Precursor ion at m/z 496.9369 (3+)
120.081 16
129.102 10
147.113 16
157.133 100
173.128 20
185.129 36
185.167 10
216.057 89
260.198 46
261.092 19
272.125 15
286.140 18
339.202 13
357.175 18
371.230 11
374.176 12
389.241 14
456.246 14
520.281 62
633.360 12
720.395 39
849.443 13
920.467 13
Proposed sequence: AIVDGLAESIMELK 99%
PTMs: none; Formula: C65H113N15O22S; Error: -1.1 ppm; Intensity explained: 76%; Backbone bonds with an ion: 10 of 13; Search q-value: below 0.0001; Source protein: SPFH domain-containing protein (IGS65_006640, A0AAX1K0Y4); Protein positions: 224-237; Organism: Streptococcus mutans; Residues the ladder does not order: A1-I2, V3-G5
Ions assigned:
120.081 16 n/a
129.102 10 y1-18
147.113 16 y1
157.133 100 a2
173.128 20 n/a
185.129 36 b2
185.167 10 n/a
216.057 89 n/a
260.198 46 y2
261.092 19 int ME
272.125 15 int VDG
286.140 18 int DGL
339.202 13 n/a
357.175 18 int DGLA
371.230 11 y3-18
374.176 12 int IME
389.241 14 y3
456.246 14 b5
520.281 62 y4
633.360 12 y5
720.395 39 y6
849.443 13 y7
920.467 13 y8

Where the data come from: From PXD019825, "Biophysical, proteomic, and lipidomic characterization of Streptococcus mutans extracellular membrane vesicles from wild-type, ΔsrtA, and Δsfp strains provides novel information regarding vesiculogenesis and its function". Sample: Streptococcus mutans serotype C. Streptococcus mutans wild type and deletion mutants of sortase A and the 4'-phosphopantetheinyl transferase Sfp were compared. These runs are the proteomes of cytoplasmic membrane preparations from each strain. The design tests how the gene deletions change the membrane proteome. Experimental condition: material: cytoplasmic membrane; medium: Terleckyj defined medium; genotype: sfp deletion. Digest: trypsin. What were the spectra measured on? Q Exactive HF.